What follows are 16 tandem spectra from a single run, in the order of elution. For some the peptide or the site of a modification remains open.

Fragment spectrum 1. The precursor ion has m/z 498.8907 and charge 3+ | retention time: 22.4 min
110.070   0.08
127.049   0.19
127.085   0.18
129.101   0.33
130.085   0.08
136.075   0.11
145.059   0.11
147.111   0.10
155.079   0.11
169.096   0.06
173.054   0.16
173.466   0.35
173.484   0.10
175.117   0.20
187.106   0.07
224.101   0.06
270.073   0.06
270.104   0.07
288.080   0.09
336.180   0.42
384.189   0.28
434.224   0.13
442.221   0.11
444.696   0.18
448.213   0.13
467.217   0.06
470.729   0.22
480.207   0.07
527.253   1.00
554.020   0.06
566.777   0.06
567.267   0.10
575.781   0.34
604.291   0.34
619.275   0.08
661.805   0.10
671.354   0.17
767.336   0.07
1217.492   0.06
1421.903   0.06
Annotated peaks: 127.085 int. GP-28 | 145.059 a2 | 155.079 int. GP | 173.054 b2 | 175.117 y1 | 270.073 b3-18 | 270.104 int. DGP | 288.080 b3 | 336.180 y6^2 | 442.221 y8^2 | 470.729 y9^2 | 480.207 int. PP[+15.9949]GPD | 527.253 y10^2 | 566.777 y11-18^2 | 567.267 y11-17^2 | 575.781 y11^2 | 604.291 y12^2 | 661.805 y13^2 | 671.354 y6
Likeliest peptide: GDDGPP[+15.9949]GPDGPRGER
Estimated probability: 90%
Cleavages seen: 8 of 14 | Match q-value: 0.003 | Order not fixed by the main ion series: G1-D2, P8-D9, G10-E14

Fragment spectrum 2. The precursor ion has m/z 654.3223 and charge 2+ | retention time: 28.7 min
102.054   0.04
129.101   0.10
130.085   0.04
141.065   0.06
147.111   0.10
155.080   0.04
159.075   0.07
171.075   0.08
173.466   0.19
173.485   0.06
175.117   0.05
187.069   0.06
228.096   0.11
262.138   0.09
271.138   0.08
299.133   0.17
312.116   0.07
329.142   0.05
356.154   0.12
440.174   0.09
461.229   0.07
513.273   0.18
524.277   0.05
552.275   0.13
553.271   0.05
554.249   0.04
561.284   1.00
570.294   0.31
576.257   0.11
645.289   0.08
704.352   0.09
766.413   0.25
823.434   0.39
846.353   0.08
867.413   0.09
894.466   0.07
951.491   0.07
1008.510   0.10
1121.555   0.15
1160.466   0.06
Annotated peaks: 102.054 E immonium | 155.080 int. GP | 159.075 a2 | 171.075 int. P[+15.9949]G | 175.117 y1 | 187.069 b2 | 228.096 int. P[+15.9949]GG | 299.133 int. P[+15.9949]GGA | 356.154 int. P[+15.9949]GGAG | 513.273 y5 | 553.271 y6-17 | 561.284 y13^2 | 570.294 y6 | 766.413 y8 | 823.434 y9 | 894.466 y10 | 951.491 y11 | 1008.510 y12 | 1121.555 y13
Likeliest peptide: GEP[+15.9949]GGAGPVGPP[+15.9949]GAR
Estimated probability: 70%
Competing matches: something unlisted - 30%

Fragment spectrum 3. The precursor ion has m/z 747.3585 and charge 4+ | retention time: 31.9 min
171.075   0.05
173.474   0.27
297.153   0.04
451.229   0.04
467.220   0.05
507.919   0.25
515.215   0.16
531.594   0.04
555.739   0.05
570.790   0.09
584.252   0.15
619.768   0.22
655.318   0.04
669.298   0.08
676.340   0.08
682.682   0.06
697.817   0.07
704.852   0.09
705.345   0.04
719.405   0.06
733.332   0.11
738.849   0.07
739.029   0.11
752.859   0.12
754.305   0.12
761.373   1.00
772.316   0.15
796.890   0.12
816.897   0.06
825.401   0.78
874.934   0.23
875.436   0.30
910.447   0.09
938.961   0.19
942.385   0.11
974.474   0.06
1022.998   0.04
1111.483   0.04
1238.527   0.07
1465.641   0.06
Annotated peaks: 171.075 int. P[+15.9949]G | 297.153 int. PAGA | 451.229 y14^3 | 467.220 int. P[+15.9949]GPAGA | 507.919 y16^3 | 515.215 b5 | 531.594 y17^3 | 555.739 b12^2 | 570.790 y12^2 | 584.252 b13^2 | 619.768 b14^2 | 655.318 y6-17 | 669.298 b15^2 | 676.340 y14^2 | 697.817 b16^2 | 704.852 y15^2 | 733.332 b17^2 | 739.029 y25^3 | 752.859 y16-17^2 | 754.305 b8-18 | 761.373 y16^2 | 772.316 b8 | 796.890 y17^2 | 816.897 y18-17^2 | 825.401 y18^2 | 874.934 y19^2 | 875.436 y19^2 isotope | 910.447 y20^2 | 938.961 y21^2 | 942.385 b10 | 974.474 y22^2 | 1022.998 y23^2 | 1238.527 b14 | 1465.641 b17
Likeliest peptide: GDRGEP[+15.9949]GSP[+15.9949]GPAGAVGAP[+15.9949]GPNGPSGAVGRP[+15.9949]GNR
Estimated probability: 40%
Competing matches: something unlisted - 60%

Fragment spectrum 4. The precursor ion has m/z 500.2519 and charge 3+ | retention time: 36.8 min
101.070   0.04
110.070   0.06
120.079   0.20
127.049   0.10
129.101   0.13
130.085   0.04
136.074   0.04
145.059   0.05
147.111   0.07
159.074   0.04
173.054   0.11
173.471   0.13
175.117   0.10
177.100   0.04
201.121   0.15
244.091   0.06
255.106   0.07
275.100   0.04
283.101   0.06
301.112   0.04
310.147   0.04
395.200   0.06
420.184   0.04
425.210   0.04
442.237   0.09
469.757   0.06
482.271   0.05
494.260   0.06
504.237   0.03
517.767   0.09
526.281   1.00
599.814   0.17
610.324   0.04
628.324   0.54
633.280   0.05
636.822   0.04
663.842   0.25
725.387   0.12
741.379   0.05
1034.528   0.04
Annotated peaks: 120.079 F immonium | 145.059 a2 | 173.054 b2 | 175.117 y1 | 244.091 b3 | 283.101 b4-18 | 301.112 b4 | 425.210 y4-17 | 442.237 y4 | 469.757 y9^2 | 517.767 y10-17^2 | 526.281 y10^2 | 599.814 y11^2 | 610.324 int. P[+15.9949]GRP[+15.9949]GI | 628.324 y12^2 | 663.842 y13^2 | 725.387 y7 | 1034.528 y10-17
Likeliest peptide: GDAGFP[+15.9949]GRP[+15.9949]GIP[+15.9949]GPR
Estimated probability: 70%
Competing matches: something unlisted - 30%

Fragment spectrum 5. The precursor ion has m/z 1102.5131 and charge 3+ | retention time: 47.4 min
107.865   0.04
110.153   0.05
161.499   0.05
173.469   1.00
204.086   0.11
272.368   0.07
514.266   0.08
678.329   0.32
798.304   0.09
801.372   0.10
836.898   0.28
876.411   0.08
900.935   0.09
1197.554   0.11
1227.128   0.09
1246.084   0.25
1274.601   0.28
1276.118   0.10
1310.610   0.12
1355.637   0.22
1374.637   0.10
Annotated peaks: 514.266 y6 | 678.329 y16^2 | 798.304 b10-17 | 801.372 y9 | 836.898 y19^2 | 900.935 y21^2 | 1197.554 y28^2 | 1246.084 y29^2 | 1274.601 y30^2 | 1355.637 y16
Likeliest peptide: GNDGNTGAAGPP[+15.9949]GPTGPAGAP[+15.9949]GFP[+15.9949]GGAGAKGETGPAGGR
Estimated probability: 30%
Competing matches: something unlisted - 70%

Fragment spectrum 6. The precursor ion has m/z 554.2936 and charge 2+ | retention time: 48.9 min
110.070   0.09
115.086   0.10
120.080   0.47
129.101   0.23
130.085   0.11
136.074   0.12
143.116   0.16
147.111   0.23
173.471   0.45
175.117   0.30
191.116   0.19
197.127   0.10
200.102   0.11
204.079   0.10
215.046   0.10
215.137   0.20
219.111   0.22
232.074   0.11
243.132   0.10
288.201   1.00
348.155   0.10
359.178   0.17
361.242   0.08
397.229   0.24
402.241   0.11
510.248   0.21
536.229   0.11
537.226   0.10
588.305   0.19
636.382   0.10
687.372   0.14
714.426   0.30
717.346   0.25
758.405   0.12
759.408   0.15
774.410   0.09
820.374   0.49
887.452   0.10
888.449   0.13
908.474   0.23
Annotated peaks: 120.080 F immonium | 175.117 y1 | 191.116 a2 | 219.111 b2 | 348.155 b3 | 402.241 y3 | 588.305 y5 | 687.372 y6 | 758.405 y7 | 759.408 y7 isotope | 887.452 y8 | 888.449 y8 isotope
Likeliest peptide: FAEAVADINR via the M+2 peak
Estimated probability: 90%
Cleavages seen: 6 of 9 | Order not fixed by the main ion series: F1-A2, A6-D7, I8-N9

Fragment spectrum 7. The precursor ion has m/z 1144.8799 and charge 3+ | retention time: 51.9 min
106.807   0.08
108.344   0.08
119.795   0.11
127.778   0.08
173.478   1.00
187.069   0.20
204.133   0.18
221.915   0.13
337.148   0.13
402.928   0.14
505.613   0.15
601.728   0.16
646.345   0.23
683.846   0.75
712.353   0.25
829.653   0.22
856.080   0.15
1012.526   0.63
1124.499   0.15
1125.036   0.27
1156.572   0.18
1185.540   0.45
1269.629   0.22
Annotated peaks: 187.069 b2 | 204.133 y2 | 646.345 y8 | 683.846 y16^2 | 712.353 y17^2 | 1012.526 y12 | 1156.572 y14 | 1185.540 b12 | 1269.629 y15
Likeliest peptide: EGVIGTQGDRGDPGPEGAAGSTGPP[+15.9949]GSP[+15.9949]GPVGASGGIGK
Estimated probability: 35%
Competing matches: something unlisted - 65%

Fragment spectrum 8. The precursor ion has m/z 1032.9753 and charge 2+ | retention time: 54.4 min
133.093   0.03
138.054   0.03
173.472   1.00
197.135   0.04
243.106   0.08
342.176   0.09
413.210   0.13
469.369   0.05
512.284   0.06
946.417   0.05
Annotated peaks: 243.106 b2 | 342.176 b3 | 413.210 b4 | 512.284 b5
Likeliest peptide: [+43.0058]-AQVAVVEGDDEKSSEEAMK
Estimated probability: 40%
Competing matches: something unlisted - 60%

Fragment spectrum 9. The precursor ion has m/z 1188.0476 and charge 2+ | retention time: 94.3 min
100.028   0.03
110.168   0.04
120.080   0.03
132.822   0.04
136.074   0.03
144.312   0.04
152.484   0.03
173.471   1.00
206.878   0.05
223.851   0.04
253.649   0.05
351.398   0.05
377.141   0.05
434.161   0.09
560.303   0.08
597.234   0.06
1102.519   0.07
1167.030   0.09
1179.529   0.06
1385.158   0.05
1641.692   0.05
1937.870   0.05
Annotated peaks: 120.080 F immonium | 136.074 Y immonium | 377.141 b3 | 434.161 b4 | 560.303 y5 | 597.234 b5 | 1179.529 precursor-17^2
Likeliest peptide: [+43.0058]-EGFGYLSPDDKTEFWLGNEK
Estimated probability: 40%
Competing matches: something unlisted - 60%

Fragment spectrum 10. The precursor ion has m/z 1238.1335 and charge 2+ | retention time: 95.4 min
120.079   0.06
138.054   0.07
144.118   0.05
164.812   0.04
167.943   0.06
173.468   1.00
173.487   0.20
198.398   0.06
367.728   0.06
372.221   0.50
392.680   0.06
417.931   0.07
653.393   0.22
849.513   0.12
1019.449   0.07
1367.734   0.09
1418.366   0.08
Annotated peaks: 120.079 F immonium | 372.221 y4 | 653.393 y7 | 849.513 y9 | 1019.449 b8-17 | 1367.734 y13
Likeliest peptide: QFFEEQNLAFIEEPVPAIPGAK via the M+1 peak
Estimated probability: 55%
Competing matches: something unlisted - 45%

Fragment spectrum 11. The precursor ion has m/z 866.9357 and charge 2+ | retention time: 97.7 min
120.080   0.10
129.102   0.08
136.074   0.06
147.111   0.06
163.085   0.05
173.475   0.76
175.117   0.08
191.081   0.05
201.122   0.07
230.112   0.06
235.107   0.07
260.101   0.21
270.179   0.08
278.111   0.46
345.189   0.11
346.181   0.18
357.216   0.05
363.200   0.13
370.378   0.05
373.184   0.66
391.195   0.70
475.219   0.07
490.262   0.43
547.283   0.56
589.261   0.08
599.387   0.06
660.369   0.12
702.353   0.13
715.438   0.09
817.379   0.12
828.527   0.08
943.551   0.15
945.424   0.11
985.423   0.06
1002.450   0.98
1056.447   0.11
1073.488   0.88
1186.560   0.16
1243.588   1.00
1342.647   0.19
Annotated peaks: 120.080 F immonium | 163.085 a1 | 175.117 y1 | 191.081 b1 | 201.122 int. SL | 260.101 b2-18 | 270.179 int. LVG | 278.111 b2 | 346.181 y3 | 363.200 a3 | 373.184 b3-18 | 391.195 b3 | 475.219 y4 | 490.262 b4 | 547.283 b5 | 589.261 y5 | 660.369 b6 | 702.353 y6 | 817.379 y7 | 945.424 y8 | 985.423 y9-17 | 1002.450 y9 | 1056.447 y10-17 | 1073.488 y10 | 1186.560 y11 | 1243.588 y12 | 1342.647 y13
Likeliest peptide: [+43.0058]-FSLVGIAGQDLNEGNR
Estimated probability: 90%
Cleavages seen: 14 of 15 | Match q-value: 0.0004 | Order not fixed by the main ion series: G14-N15

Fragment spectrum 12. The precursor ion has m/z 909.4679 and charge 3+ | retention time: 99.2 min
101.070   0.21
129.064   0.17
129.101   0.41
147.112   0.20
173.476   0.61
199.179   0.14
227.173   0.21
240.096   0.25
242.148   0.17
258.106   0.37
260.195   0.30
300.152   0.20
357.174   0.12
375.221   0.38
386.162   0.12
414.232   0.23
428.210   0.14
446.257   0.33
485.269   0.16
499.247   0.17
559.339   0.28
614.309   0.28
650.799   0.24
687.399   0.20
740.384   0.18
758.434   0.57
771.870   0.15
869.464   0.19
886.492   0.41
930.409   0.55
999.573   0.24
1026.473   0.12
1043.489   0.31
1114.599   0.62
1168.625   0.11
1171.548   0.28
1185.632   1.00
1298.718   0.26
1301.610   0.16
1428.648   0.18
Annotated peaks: 101.070 Q immonium | 129.101 y1-18 | 147.112 y1 | 240.096 int. QE-18 | 242.148 int. LQ | 258.106 int. QE | 260.195 y2 | 300.152 int. IAD | 357.174 int. DLQ | 375.221 y3 | 386.162 int. QEQ | 414.232 b3 | 428.210 int. QIAD | 446.257 y4 | 485.269 b4 | 499.247 int. LQEQ | 559.339 y5 | 614.309 b5 | 650.799 b11^2 | 687.399 y6 | 758.434 y7 | 869.464 y8-17 | 886.492 y8 | 930.409 b8 | 999.573 y9 | 1026.473 b9-17 | 1043.489 b9 | 1114.599 y10 | 1171.548 b10 | 1185.632 y11 | 1298.718 y12 | 1428.648 b12
Likeliest peptide: [+43.0058]-KLEAESNDLQEQIADLQAQIADLK
Estimated probability: 60%
Competing matches: something unlisted - 40%

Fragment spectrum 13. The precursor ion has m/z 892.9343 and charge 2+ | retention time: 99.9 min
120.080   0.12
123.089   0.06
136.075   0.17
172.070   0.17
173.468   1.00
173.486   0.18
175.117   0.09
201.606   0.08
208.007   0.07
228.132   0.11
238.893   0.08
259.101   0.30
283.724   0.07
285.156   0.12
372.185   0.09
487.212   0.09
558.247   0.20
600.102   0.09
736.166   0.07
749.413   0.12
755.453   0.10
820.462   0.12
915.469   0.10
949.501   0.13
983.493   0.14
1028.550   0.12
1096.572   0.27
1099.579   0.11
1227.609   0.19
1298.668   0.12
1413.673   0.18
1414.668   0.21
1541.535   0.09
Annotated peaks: 120.080 F immonium | 136.075 Y immonium | 175.117 y1 | 228.132 int. NI | 259.101 b2 | 372.185 b3 | 487.212 b4 | 558.247 b5 | 820.462 y7 | 949.501 y8 | 1096.572 y9 | 1227.609 y10 | 1413.673 y12 | 1414.668 y12 isotope
Likeliest peptide: [+57.0215]-SNIDAMFEAYIANLR
Estimated probability: 70%
Competing matches: something unlisted - 30%

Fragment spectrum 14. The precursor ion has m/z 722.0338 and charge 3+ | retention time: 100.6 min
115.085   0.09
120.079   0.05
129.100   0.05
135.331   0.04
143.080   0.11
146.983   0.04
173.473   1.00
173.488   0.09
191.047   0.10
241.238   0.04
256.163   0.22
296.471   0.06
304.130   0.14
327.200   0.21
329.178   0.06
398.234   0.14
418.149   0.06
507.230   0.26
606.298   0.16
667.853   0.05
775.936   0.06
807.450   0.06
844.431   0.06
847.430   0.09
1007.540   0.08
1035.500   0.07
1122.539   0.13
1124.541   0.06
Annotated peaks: 115.085 a1 | 143.080 b1 | 256.163 b2 | 327.200 b3 | 329.178 int. SQL | 398.234 b4 | 507.230 y4 | 606.298 y5 | 847.430 y7 | 1035.500 y9 | 1122.539 y10
Likeliest peptide: [+43.0058]-VIAAATQC[+57.0215]ALSTSQLVAC[+57.0215]TR
Estimated probability: 40%
Competing matches: something unlisted - 60%

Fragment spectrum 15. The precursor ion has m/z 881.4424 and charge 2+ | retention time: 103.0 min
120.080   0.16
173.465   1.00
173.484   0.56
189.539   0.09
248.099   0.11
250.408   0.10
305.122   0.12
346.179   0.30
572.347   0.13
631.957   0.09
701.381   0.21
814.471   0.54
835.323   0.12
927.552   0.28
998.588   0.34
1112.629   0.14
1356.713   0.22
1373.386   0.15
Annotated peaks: 120.080 F immonium | 248.099 b2 | 305.122 b3 | 346.179 y3 | 572.347 y5 | 701.381 y6 | 814.471 y7 | 835.323 b8 | 927.552 y8 | 998.588 y9 | 1112.629 y10 | 1356.713 y12
Likeliest peptide: [+43.0058]-GFGTDENAIIELLGNR
Estimated probability: 85%
Competing matches: something unlisted - 15%
Cleavages seen: 10 of 15 | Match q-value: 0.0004 | Order not fixed by the main ion series: G1-F2, D5-E6, G14-R16

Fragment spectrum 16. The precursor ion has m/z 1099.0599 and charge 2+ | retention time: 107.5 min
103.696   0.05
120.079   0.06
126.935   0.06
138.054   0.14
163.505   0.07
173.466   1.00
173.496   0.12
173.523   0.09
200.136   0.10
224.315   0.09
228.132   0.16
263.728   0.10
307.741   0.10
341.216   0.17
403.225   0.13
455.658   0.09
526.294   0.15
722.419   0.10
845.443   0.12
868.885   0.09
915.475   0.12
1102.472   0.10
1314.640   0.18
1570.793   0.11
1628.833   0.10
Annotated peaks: 200.136 a2 | 228.132 b2 | 341.216 b3 | 403.225 y3 | 526.294 b5 | 915.475 y9 | 1314.640 y13
Likeliest peptide: [+43.0058]-ALINADELANDVAGAEALLDR
Estimated probability: 40%
Competing matches: something unlisted - 60%

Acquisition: The analysed material came from Labeo rohita. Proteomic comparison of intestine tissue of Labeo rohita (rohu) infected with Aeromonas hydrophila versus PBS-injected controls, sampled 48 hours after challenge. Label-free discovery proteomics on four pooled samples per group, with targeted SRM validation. The sample: material: intestine tissue; treatment: vehicle (PBS injection); time: 48 hours post infection. The enzyme used for digestion was trypsin. Spectra from Orbitrap Fusion, fragmentation method HCD.